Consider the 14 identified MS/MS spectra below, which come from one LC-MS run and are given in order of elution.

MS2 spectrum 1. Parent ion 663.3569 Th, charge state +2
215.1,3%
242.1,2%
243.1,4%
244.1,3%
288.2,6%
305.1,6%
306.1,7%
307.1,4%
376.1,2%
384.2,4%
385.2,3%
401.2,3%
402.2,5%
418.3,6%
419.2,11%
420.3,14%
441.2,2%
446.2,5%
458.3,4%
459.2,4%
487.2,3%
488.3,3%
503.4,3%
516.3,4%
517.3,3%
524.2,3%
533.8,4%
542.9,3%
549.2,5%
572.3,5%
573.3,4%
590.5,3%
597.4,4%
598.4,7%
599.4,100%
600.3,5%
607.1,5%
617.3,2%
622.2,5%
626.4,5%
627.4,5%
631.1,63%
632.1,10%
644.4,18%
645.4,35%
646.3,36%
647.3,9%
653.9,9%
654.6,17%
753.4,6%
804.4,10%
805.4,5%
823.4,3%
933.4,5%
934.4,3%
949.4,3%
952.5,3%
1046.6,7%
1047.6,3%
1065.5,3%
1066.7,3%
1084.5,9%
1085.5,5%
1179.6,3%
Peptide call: IKTDDHIELNK
Estimated probability: 0.99
Precursor mass error: +0.4 ppm
Share of listed intensity explained: 31%
Identified fragments: 242.1 b2, 243.1 y2-H2O, 441.2 b4-NH3, 458.3 b4, 503.4 y4, 599.4 y5-NH3, 600.3 y5-NH3 M+1, 654.6 prec-H2O++, 753.4 y6, 823.4 b7, 952.5 b8, 1065.5 b9, 1084.5 y9, 1085.5 y9 M+1, 1179.6 b10

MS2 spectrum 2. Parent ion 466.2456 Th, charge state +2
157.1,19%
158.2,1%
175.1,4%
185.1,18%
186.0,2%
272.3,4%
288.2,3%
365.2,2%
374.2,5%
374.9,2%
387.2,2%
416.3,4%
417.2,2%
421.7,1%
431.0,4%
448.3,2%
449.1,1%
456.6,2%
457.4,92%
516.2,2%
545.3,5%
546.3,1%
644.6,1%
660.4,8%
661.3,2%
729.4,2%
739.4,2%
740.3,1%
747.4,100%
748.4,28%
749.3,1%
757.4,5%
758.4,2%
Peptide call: ALSDEQIR
Estimated probability: 0.99
Precursor mass error: -0.4 ppm
Share of listed intensity explained: 95%
Identified fragments: 157.1 a2 or y1-H2O, 175.1 y1, 185.1 b2, 272.3 b3, 288.2 y2, 374.2 y6++, 387.2 b4, 416.3 y3, 417.2 y3 M+1, 431.0 y7++, 457.4 prec-H2O++, 516.2 b5, 545.3 y4, 546.3 y4 M+1, 660.4 y5, 661.3 y5 M+1, 739.4 b7-H2O, 747.4 y6, 748.4 y6 M+1, 757.4 b7, 758.4 b7 M+1

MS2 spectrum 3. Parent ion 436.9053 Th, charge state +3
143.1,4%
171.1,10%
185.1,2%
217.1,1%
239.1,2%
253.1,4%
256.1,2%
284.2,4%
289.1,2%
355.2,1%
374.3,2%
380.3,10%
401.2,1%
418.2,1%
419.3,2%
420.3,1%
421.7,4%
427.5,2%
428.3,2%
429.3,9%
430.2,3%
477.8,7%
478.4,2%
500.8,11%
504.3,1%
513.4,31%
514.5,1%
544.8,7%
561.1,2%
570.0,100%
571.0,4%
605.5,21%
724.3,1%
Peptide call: VAIASDHGGVNIR
Estimated probability: 0.90
Precursor mass error: -0.4 ppm
Share of listed intensity explained: 73%
Identified fragments: 143.1 a2, 171.1 b2, 256.1 a3, 284.2 b3, 380.3 y11+++, 477.8 y9++, 513.4 y10++, 570.0 y11++, 605.5 y12++

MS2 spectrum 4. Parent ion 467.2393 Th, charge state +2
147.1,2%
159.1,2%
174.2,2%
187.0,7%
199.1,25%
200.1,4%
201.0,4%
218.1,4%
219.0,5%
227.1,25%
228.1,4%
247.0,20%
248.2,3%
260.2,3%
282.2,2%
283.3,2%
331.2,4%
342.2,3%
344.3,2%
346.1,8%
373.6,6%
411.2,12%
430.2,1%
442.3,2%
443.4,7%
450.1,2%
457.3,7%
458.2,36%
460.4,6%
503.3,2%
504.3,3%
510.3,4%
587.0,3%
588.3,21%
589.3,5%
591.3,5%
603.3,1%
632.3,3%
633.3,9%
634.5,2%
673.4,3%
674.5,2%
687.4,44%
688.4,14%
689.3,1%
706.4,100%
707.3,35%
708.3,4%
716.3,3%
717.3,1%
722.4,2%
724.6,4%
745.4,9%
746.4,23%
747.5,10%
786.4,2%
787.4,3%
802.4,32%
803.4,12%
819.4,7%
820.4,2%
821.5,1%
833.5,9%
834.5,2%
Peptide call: MDVQEIAK
Estimated probability: 0.99
Precursor mass error: +0.4 ppm
Share of listed intensity explained: 38%
Identified fragments: 147.1 y1, 218.1 y2, 219.0 a2, 247.0 b2, 331.2 y3, 344.3 y6++, 346.1 b3, 442.3 y4-H2O, 458.2 prec-H2O++, 460.4 y4, 588.3 y5, 589.3 y5 M+1, 687.4 y6, 688.4 y6 M+1, 716.3 b6, 717.3 b6 M+1, 787.4 b7, 802.4 y7, 803.4 y7 M+1

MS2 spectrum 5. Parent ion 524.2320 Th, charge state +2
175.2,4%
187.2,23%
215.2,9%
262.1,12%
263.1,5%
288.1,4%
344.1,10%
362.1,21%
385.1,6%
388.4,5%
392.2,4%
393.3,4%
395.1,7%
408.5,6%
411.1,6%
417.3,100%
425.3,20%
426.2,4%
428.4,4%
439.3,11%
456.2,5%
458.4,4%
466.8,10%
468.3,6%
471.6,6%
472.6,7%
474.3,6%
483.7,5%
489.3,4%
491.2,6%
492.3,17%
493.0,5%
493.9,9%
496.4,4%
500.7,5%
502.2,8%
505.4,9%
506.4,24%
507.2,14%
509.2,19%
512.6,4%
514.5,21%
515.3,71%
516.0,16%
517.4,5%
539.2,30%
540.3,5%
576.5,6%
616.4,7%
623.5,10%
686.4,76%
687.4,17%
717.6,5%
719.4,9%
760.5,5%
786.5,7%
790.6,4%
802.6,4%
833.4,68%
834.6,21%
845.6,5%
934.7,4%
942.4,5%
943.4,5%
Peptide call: DVM(+15.99)FNYSR
Estimated probability: 0.99
Precursor mass error: +0.3 ppm
Share of listed intensity explained: 63%
Identified fragments: 175.2 y1, 187.2 a2, 215.2 b2, 262.1 y2, 344.1 b3-H2O, 362.1 b3, 417.3 y6++, 425.3 y3, 426.2 y3 M+1, 466.8 y7++, 491.2 b4-H2O, 509.2 b4, 515.3 prec-H2O++, 539.2 y4, 540.3 y4 M+1, 686.4 y5, 687.4 y5 M+1, 786.5 b6, 833.4 y6, 834.6 y6 M+1

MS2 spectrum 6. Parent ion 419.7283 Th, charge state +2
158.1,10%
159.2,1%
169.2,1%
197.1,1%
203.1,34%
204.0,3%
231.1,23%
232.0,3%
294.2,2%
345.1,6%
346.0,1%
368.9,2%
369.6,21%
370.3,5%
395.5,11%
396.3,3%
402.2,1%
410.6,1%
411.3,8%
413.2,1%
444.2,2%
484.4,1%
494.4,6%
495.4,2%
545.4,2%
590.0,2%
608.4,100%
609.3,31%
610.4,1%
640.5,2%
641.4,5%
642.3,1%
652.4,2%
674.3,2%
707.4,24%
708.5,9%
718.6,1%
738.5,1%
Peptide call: MVNVTFK
Estimated probability: 0.99
Precursor mass error: +0.2 ppm
Share of listed intensity explained: 74%
Identified fragments: 203.1 a2, 231.1 b2, 345.1 b3, 395.5 y3, 444.2 b4, 494.4 y4, 495.4 y4 M+1, 608.4 y5, 609.3 y5 M+1, 707.4 y6, 708.5 y6 M+1

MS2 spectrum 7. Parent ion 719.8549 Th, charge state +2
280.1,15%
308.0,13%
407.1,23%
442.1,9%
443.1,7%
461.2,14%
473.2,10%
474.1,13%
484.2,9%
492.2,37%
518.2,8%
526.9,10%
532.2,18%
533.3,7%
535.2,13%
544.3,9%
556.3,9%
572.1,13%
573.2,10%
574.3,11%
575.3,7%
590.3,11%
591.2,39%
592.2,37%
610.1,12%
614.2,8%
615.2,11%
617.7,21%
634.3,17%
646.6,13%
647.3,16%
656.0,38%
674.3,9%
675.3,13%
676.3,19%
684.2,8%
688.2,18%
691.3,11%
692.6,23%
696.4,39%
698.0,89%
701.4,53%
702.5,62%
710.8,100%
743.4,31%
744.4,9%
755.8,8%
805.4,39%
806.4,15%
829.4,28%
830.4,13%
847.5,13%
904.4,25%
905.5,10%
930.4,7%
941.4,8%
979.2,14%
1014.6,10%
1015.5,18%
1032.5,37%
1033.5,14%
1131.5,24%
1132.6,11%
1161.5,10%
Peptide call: C(+57.02)FVQVNVSGEATK
Estimated probability: 0.99
Precursor mass error: +2.1 ppm
Share of listed intensity explained: 40%
Identified fragments: 280.1 a2, 308.0 b2, 407.1 b3, 518.2 b4-NH3, 535.2 b4, 574.3 y6-H2O, 592.2 y6, 634.3 b5, 674.3 y7-NH3, 691.3 y7, 710.8 prec-H2O++, 805.4 y8, 806.4 y8 M+1, 829.4 b7-H2O, 830.4 b7-H2O M+1, 847.5 b7, 904.4 y9, 905.5 y9 M+1, 1015.5 y10-NH3, 1032.5 y10, 1033.5 y10 M+1, 1131.5 y11, 1132.6 y11 M+1

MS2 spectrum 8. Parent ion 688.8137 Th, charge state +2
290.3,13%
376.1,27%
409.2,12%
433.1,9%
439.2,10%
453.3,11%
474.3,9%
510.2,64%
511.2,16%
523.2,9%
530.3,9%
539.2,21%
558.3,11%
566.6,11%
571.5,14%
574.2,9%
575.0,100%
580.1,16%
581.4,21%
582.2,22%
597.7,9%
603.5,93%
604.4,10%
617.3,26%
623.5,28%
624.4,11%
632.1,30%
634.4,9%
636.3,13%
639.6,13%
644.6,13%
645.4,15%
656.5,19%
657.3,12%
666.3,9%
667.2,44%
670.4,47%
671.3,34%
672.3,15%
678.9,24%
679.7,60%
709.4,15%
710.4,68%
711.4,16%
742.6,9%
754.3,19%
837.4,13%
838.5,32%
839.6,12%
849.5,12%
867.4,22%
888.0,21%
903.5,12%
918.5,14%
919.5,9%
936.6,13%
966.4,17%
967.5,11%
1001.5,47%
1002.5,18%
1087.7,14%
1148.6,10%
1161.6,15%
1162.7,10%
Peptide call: DIM(+15.99)YQSLGYDR
Estimated probability: 0.99
Precursor mass error: +3.7 ppm
Share of listed intensity explained: 45%
Identified fragments: 290.3 y2, 376.1 b3, 453.3 y3, 510.2 y4, 511.2 y4 M+1, 539.2 b4, 575.0 y9++, 667.2 b5, 679.7 prec-H2O++, 710.4 y6, 711.4 y6 M+1, 754.3 b6, 838.5 y7, 839.6 y7 M+1, 849.5 b7-H2O, 867.4 b7, 1001.5 y8, 1002.5 y8 M+1, 1148.6 y9

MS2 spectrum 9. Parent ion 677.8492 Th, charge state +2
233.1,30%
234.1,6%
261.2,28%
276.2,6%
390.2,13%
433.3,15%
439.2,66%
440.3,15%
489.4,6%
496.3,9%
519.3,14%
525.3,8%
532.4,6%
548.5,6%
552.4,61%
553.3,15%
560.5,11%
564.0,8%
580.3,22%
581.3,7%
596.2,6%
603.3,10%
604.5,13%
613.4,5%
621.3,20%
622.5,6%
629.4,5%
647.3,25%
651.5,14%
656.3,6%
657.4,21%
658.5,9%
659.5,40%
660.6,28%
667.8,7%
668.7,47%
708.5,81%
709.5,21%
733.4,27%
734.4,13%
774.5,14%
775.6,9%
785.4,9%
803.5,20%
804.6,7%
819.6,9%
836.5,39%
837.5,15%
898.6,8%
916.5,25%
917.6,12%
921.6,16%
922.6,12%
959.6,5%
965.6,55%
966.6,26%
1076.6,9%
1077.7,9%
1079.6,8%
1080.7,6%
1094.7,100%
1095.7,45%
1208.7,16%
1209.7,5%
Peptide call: FLEEQGVIYEK
Estimated probability: 0.99
Precursor mass error: +1.6 ppm
Share of listed intensity explained: 69%
Identified fragments: 233.1 a2, 261.2 b2, 276.2 y2, 390.2 b3, 439.2 y3, 440.3 y3 M+1, 519.3 b4, 552.4 y4, 553.3 y4 M+1, 604.5 y10++, 629.4 b5-H2O, 647.3 b5, 651.5 y5, 668.7 prec-H2O++, 708.5 y6, 709.5 y6 M+1, 785.4 b7-H2O, 803.5 b7, 804.6 b7 M+1, 836.5 y7, 837.5 y7 M+1, 898.6 b8-H2O, 916.5 b8, 917.6 b8 M+1, 965.6 y8, 966.6 y8 M+1, 1079.6 b9, 1080.7 b9 M+1, 1094.7 y9, 1095.7 y9 M+1, 1208.7 b10, 1209.7 b10 M+1

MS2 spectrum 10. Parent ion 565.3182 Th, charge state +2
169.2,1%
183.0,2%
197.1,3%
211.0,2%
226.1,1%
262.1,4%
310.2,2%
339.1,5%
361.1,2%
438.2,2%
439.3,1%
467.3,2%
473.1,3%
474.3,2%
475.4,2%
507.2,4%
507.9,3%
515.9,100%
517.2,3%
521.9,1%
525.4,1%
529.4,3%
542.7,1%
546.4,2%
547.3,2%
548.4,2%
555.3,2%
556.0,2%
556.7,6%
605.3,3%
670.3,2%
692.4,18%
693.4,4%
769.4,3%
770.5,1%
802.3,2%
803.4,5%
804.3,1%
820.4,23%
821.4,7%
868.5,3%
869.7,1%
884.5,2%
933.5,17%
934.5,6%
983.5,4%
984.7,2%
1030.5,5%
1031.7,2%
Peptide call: VPIQSMLVDK
Estimated probability: 0.99
Precursor mass error: +0.5 ppm
Share of listed intensity explained: 79%
Identified fragments: 197.1 b2, 262.1 y2, 361.1 y3, 438.2 b4, 515.9 y9++, 605.3 y5, 692.4 y6, 693.4 y6 M+1, 769.4 b7, 770.5 b7 M+1, 802.3 y7-H2O, 803.4 y7-NH3, 804.3 y7-NH3 M+1, 820.4 y7, 821.4 y7 M+1, 868.5 b8, 869.7 b8 M+1, 933.5 y8, 934.5 y8 M+1, 983.5 b9, 984.7 b9 M+1, 1030.5 y9, 1031.7 y9 M+1

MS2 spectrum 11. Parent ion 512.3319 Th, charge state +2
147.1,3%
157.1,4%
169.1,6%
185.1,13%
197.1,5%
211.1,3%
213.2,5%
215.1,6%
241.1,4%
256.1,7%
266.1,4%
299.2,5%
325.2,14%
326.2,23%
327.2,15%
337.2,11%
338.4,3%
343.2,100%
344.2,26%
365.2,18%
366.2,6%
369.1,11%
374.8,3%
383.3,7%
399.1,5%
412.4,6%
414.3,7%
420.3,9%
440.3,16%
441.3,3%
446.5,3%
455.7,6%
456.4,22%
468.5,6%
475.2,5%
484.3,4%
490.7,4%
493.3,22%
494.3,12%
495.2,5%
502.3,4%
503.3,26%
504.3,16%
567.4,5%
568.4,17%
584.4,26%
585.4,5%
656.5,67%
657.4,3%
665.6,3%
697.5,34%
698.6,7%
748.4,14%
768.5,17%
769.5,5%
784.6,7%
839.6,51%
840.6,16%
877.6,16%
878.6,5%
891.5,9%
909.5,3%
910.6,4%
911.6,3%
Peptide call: IAAALQPLVK
Estimated probability: 0.99
Precursor mass error: +0.4 ppm
Share of listed intensity explained: 42%
Identified fragments: 147.1 y1, 157.1 a2, 185.1 b2, 256.1 b3, 299.2 a4, 327.2 b4, 412.4 a5, 420.3 y8++, 440.3 b5, 441.3 b5 M+1, 456.4 y4, 503.3 prec-H2O++, 567.4 y5-NH3, 568.4 b6, 584.4 y5, 585.4 y5 M+1, 697.5 y6, 698.6 y6 M+1, 768.5 y7, 769.5 y7 M+1, 839.6 y8, 840.6 y8 M+1, 877.6 b9, 878.6 b9 M+1, 910.6 y9, 911.6 y9 M+1

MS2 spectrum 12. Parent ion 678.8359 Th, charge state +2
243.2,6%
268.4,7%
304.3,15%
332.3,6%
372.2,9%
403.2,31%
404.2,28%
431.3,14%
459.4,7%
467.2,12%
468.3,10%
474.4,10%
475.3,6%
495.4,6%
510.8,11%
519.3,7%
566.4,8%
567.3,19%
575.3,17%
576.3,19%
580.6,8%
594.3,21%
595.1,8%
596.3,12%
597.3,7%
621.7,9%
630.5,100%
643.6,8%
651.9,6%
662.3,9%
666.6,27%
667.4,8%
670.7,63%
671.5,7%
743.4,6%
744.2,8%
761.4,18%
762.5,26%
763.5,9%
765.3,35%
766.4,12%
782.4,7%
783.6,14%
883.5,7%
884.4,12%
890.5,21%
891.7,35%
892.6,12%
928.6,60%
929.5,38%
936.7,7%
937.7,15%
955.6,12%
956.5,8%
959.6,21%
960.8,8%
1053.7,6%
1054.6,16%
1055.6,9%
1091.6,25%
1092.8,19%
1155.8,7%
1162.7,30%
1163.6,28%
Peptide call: (-17.03)-QILEEGETAVER
Estimated probability: 0.99
Precursor mass error: +0.3 ppm
Share of listed intensity explained: 25%
Identified fragments: 304.3 y2, 403.2 y3, 467.2 b4, 474.4 y4, 575.3 y5, 596.3 b5, 670.7 prec-NH3++, 743.4 y7-H2O, 761.4 y7, 765.3 b7-NH3, 766.4 b7-NH3 M+1, 782.4 b7, 883.5 b8, 890.5 y8

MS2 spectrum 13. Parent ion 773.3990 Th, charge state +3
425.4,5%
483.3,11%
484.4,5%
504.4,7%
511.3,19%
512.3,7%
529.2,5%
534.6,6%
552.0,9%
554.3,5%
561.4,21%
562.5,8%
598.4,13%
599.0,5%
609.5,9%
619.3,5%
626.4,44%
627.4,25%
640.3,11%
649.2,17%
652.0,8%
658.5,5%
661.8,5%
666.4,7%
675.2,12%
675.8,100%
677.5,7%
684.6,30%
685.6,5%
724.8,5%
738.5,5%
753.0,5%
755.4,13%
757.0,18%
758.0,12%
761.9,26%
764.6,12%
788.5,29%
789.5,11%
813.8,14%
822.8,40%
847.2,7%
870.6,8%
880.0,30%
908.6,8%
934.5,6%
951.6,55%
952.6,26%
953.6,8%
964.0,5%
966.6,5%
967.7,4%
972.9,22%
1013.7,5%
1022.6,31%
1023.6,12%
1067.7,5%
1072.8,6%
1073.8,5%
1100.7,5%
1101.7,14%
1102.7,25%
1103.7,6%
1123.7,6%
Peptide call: LREPMPELTGATAYLNGEVTR
Estimated probability: 0.99
Precursor mass error: +0.7 ppm
Share of listed intensity explained: 43%
Identified fragments: 504.4 y4, 561.4 y5, 626.4 y12++, 649.2 b12++, 684.6 b13++, 757.0 b14-H2O++, 788.5 y7, 789.5 y7 M+1, 822.8 b15++, 934.5 y8-NH3, 951.6 y8, 952.6 y8 M+1, 966.6 b8, 972.9 b18++, 1022.6 y9, 1023.6 y9 M+1, 1067.7 b9, 1072.8 b20++, 1123.7 y10

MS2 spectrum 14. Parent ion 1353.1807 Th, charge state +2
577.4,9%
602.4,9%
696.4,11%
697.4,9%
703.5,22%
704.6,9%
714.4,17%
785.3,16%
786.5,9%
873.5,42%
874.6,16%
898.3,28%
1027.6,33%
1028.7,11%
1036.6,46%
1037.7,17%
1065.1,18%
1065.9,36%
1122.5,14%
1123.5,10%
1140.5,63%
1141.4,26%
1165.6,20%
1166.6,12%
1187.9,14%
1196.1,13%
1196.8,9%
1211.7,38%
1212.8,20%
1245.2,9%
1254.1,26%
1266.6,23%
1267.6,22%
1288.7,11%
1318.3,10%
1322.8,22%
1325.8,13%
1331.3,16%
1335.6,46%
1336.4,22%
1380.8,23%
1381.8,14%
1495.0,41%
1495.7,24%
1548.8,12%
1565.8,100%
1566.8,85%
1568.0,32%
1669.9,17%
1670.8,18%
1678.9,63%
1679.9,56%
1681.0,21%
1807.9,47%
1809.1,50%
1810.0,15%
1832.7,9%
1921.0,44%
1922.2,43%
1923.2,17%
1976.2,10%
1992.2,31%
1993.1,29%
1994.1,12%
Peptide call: AKDFDHALEIANNTEYGLTGAVISR
Estimated probability: 0.99
Precursor mass error: +0.4 ppm
Share of listed intensity explained: 78%
Identified fragments: 602.4 y6, 696.4 b6-H2O, 703.5 y7, 704.6 y7 M+1, 714.4 b6, 785.3 b7, 786.5 b7 M+1, 873.5 y9, 874.6 y9 M+1, 898.3 b8, 1027.6 b9, 1028.7 b9 M+1, 1036.6 y10, 1037.7 y10 M+1, 1065.1 y20++, 1122.5 b10-H2O, 1140.5 b10, 1141.4 b10 M+1, 1165.6 y11, 1166.6 y11 M+1, 1196.1 y22++, 1211.7 b11, 1212.8 b11 M+1, 1254.1 y23++, 1266.6 y12, 1267.6 y12 M+1, 1325.8 b12, 1380.8 y13, 1381.8 y13 M+1, 1495.0 y14, 1548.8 y15-NH3, 1565.8 y15, 1566.8 y15 M+1, 1669.9 b15, 1670.8 b15 M+1, 1678.9 y16, 1679.9 y16 M+1, 1807.9 y17, 1809.1 y17 M+1, 1832.7 b16, 1921.0 y18, 1922.2 y18 M+1, 1992.2 y19, 1993.1 y19 M+1

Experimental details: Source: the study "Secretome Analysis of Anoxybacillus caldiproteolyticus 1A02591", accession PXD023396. This one is from Thermaerobacillus caldiproteolyticus. The proteins underwent trypsin digestion. Mass spectrometer: LTQ Orbitrap Elite. Fragmentation method: CID. MS2 resolution: low (0.5 m/z tolerance).